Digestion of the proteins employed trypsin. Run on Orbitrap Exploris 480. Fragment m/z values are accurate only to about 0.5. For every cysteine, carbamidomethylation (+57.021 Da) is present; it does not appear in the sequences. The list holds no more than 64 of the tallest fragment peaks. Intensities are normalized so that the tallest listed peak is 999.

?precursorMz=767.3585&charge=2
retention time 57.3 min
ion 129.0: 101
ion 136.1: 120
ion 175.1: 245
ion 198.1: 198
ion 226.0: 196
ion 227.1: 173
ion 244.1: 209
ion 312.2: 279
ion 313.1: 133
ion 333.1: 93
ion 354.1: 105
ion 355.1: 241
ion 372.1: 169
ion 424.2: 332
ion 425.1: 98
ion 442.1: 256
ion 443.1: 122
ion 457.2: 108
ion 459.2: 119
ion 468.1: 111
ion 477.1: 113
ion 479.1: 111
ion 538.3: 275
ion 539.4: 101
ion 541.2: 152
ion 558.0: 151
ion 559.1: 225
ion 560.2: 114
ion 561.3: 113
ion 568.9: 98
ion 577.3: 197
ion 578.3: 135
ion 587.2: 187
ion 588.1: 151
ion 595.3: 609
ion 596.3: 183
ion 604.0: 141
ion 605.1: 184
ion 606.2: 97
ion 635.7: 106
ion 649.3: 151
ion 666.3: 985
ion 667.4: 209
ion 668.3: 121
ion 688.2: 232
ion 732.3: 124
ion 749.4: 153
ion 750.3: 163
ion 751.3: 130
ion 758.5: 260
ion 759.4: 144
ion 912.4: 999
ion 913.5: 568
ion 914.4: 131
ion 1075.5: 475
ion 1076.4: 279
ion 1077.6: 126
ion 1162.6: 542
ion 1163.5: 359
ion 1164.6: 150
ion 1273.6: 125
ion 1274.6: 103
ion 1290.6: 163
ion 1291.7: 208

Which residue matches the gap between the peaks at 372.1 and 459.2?
Gap of 87.1 observed, consistent with residue mass 87.0 for serine (S).

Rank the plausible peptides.
QDQSYFVAGPEHR
Confidence: 0.99
Other candidates: none found

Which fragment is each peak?
136.1 (Y immonium), 175.1 (y1+), 226.0 (b2-H2O+), 244.1 (b2+), 312.2 (y2+), 354.1 (b3-H2O+), 355.1 (b3-NH3+), 372.1 (b3+), 424.2 (y3-NH3+), 425.1 (y3-NH3+ 13C), 442.1 (b4-NH3+), 459.2 (b4+), 538.3 (y4+), 539.4 (y4+ 13C), 577.3 (y5-H2O+), 595.3 (y5+), 596.3 (y5+ 13C), 605.1 (b5-NH3+), 606.2 (b5-NH3+ 13C), 649.3 (y6-NH3+), 666.3 (y6+), 667.4 (y6+ 13C), 758.5 (p-H2O++), 912.4 (y8+), 913.5 (y8+ 13C), 1075.5 (y9+), 1162.6 (y10+), 1163.5 (y10+ 13C), 1273.6 (y11-NH3+), 1274.6 (y11-NH3+ 13C), 1290.6 (y11+)

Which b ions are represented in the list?
b2, b3 and b4.

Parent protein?
Cupin type-1 domain-containing protein (A0A3Q7I6G7), residues 482 to 494 (shared; other genes: 1).